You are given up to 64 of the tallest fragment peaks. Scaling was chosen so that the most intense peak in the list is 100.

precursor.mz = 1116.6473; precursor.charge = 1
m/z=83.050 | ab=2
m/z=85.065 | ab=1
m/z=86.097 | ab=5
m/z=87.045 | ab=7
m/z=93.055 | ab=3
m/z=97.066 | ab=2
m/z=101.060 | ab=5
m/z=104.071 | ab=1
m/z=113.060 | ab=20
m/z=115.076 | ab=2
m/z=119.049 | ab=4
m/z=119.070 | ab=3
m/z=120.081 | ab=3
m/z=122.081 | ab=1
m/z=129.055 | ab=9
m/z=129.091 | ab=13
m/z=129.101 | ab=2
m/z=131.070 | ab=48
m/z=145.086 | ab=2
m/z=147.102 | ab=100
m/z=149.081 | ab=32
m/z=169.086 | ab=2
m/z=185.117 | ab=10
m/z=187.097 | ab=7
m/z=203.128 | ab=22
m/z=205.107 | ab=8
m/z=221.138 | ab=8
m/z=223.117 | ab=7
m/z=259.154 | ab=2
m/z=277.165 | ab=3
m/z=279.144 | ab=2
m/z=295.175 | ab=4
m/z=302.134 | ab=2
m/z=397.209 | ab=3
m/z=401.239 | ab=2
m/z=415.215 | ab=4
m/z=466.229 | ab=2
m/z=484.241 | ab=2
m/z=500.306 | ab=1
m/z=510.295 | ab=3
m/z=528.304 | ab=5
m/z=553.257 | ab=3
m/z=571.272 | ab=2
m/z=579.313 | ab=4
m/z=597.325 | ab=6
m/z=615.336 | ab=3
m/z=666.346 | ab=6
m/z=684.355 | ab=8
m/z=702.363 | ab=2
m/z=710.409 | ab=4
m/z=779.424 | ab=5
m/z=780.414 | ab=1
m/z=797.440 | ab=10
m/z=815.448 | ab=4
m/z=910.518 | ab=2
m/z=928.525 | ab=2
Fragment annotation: 86.10 -> L/I immonium, 302.13 -> b3, 415.22 -> b4, 500.31 -> a5, 510.30 -> b5-H2O, 528.30 -> b5, 597.33 -> b6-H2O, 615.34 -> b6, 684.36 -> b7-H2O, 702.36 -> b7, 797.44 -> b8-H2O, 815.45 -> b8, 910.52 -> b9-H2O, 928.53 -> b9
Possible sequences:
1. AETLLSSLLGL (0.90)
Modified residues: none | Share of listed intensity explained: 13% | Cleavages seen: 7 of 10 | From protein: Protein OS-9 (OS9, Q13438) | Taxon: Homo sapiens | Residues whose order the peaks leave open: A1-T3, G10-L11

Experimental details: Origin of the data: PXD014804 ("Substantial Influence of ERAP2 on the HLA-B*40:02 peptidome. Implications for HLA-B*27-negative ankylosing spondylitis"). Species of origin: Homo sapiens. Sample conditions: strain: HMy2.C1R transfected with HLA-B*40:02; material: B lymphoblastoid cells; extract: HLA class I-bound peptides (W6/32 immunoaffinity, acid elution). A protease was not used on the sample before the peptides were measured. Spectra were acquired by HCD fragmentation; the instrument was Q Exactive.